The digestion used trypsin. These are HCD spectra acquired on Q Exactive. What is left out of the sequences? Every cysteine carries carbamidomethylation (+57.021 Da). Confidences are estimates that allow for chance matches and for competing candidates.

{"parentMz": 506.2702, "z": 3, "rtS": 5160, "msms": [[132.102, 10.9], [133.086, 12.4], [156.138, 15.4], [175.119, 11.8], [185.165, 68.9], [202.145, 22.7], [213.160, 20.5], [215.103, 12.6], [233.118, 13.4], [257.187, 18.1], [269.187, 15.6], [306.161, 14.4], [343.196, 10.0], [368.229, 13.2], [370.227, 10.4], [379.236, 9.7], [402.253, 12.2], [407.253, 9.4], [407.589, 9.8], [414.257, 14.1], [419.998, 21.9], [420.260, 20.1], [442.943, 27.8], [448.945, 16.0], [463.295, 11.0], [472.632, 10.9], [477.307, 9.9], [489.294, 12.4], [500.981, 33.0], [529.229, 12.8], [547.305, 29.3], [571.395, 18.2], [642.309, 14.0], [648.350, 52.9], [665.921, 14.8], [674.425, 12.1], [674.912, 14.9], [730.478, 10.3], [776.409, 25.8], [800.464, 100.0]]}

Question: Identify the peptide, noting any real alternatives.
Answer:
* VDGQEIVQTGAIMR (99%)

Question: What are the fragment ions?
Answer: 648.350 -> y6; 547.305 -> y5; 776.409 -> y7; 306.161 -> y2; 642.309 -> b6; 529.229 -> b5; 215.103 -> b2; 175.119 -> y1; 343.196 -> internal TGAI

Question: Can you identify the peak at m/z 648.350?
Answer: Peak m/z 648.350 -> y6: the last 6 residues (TGAIMR), charge 1+.